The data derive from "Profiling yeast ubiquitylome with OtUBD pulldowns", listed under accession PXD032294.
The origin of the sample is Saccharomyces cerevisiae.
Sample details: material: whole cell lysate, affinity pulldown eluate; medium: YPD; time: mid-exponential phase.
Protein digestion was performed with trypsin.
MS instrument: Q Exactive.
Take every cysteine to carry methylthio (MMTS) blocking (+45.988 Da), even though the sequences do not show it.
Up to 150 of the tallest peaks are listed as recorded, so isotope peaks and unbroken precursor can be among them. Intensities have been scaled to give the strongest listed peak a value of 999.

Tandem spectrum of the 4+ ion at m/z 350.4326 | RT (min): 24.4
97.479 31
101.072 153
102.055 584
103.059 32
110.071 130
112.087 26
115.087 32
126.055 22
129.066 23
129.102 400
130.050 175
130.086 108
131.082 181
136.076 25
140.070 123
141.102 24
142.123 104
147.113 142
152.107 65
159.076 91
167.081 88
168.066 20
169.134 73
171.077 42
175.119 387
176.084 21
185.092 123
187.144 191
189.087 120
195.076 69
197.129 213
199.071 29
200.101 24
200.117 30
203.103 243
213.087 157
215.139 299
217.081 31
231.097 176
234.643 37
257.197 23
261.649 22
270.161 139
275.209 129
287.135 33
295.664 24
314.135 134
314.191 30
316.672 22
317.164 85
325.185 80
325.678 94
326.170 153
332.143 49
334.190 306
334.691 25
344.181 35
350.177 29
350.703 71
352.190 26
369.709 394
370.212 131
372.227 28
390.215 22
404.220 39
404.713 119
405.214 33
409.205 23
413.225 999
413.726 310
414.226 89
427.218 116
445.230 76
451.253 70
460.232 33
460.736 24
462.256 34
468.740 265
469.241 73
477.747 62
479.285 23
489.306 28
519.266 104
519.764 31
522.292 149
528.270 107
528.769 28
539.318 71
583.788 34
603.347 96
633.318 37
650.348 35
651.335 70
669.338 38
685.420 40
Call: LTETESAQAHRR (firm, 99%)
PTMs: none
Formula: C56H95N21O21
Precursor mass error: +0.1 ppm
Intensity explained: 73%
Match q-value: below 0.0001
Source protein: Protein ECM21 (ECM21, P38167)
Position in protein: 514-525
Marked peaks:
m/z 101.072: imm. Q
m/z 102.055: imm. E
m/z 103.059: imm. E isotope
m/z 110.071: imm. H
m/z 112.087: imm. R-NH3
m/z 131.082: internal SA-CO
m/z 159.076: internal SA
m/z 175.119: y1
m/z 187.144: a2
m/z 189.087: internal ES-CO
m/z 197.129: b2-H2O
m/z 199.071: internal ES-H2O
m/z 200.101: internal AQ
m/z 203.103: internal TE-CO
m/z 213.087: internal TE-H2O
m/z 215.139: b2
m/z 217.081: internal ES
m/z 231.097: internal TE
m/z 234.643: y3 2+
m/z 261.649: y4-NH3 2+
m/z 270.161: y4 2+
m/z 287.135: internal SAQ
m/z 314.135: internal TET-H2O
m/z 314.191: y2-NH3
m/z 325.678: y5-NH3 2+
m/z 326.170: b3-H2O
m/z 332.143: internal TET
m/z 334.190: y5 2+
m/z 334.691: y5 2+ isotope
m/z 344.181: b3
m/z 369.709: y6 2+
m/z 370.212: y6 2+ isotope
m/z 404.220: y7-H2O 2+
m/z 404.713: y7-NH3 2+
m/z 405.214: y7-NH3 2+ isotope
m/z 413.225: y7 2+
m/z 413.726: y7 2+ isotope
m/z 414.226: y7 2+ 2nd isotope
m/z 427.218: b4-H2O
m/z 445.230: b4
m/z 451.253: y3-NH3
m/z 468.740: y8-H2O 2+
m/z 469.241: y8-H2O 2+ isotope
m/z 477.747: y8 2+
m/z 519.266: y9-H2O 2+
m/z 519.764: y9-H2O 2+ isotope
m/z 522.292: y4-NH3
m/z 528.270: y9 2+
m/z 528.769: y9 2+ isotope
m/z 539.318: y4
m/z 583.788: y10-H2O 2+
m/z 650.348: y5-NH3